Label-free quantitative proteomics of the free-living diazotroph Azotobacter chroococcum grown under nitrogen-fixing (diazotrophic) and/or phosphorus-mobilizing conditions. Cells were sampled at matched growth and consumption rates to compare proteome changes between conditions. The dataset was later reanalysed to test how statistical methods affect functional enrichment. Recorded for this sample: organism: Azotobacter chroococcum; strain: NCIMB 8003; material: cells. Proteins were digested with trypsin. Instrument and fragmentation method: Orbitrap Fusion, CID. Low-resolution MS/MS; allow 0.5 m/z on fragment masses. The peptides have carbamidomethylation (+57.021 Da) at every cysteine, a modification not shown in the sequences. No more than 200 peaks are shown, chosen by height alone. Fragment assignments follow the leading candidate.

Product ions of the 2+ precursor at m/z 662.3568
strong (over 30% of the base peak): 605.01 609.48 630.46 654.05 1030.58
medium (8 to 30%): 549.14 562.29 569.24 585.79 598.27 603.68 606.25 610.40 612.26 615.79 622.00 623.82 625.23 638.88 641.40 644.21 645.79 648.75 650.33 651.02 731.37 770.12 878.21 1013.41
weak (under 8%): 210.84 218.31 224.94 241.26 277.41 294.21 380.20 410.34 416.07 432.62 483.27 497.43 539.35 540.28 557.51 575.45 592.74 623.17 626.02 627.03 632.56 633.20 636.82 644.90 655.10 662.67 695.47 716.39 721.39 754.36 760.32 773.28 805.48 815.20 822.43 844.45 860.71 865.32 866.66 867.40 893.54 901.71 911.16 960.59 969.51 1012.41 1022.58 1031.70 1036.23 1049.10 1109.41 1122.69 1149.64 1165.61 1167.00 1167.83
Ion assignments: 644.21: y6, 731.37: y7 +S, 844.45: y8 +L, 1030.58: y10 +EG, 294.21: b2 +HR, 822.43: b8, 893.54: b9 +A, 1149.64: b11 +QQ, 1013.41: y10-NH3, 805.48: b8-NH3, 1031.70: y10+i
Shortlist:
#1 HREGLSAAAQQR	0.99
Formula: C53H90N22O18; Calculated mass: 1322.6803 Da; Error: +14.1 ppm; Intensity explained: 11%